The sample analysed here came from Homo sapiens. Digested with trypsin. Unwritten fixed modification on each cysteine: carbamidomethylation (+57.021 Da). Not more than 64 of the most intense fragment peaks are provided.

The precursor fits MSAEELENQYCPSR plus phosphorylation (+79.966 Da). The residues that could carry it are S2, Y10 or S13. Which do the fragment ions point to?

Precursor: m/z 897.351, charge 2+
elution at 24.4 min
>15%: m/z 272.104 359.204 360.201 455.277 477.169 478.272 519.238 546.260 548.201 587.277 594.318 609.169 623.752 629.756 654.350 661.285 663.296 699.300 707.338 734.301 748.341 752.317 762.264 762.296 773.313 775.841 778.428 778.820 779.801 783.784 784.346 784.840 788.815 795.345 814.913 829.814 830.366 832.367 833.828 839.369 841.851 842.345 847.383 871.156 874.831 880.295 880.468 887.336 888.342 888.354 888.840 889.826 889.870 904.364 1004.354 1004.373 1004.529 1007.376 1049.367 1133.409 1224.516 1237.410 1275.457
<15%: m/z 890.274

The modified residue is Y10: MSAEELENQY(ph)CPSR. Judged by y(3) at 359.204, y(4) at 519.238 and b(10) at 1275.457, the fit is to Y10 and not to S13. With the modification on Y10 there is a fit to b(5) at 548.201, b(8) at 904.364 and y(8) at 1133.409; with it on S2 there is not.

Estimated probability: 0.99
Assigned peaks: b(3)-H2O at 272.104; y(3) at 359.204; y(4) at 519.238; b(5) at 548.201; y(9)++ at 623.752; b(6) at 661.285; y(5) at 762.264; y(12)-NH3++ at 779.801; b(8)-NH3 at 887.336; parent-H2O++ at 888.342; parent-NH3++ at 888.840; b(8) at 904.364; y(7) at 1004.373; y(8) at 1133.409; b(10) at 1275.457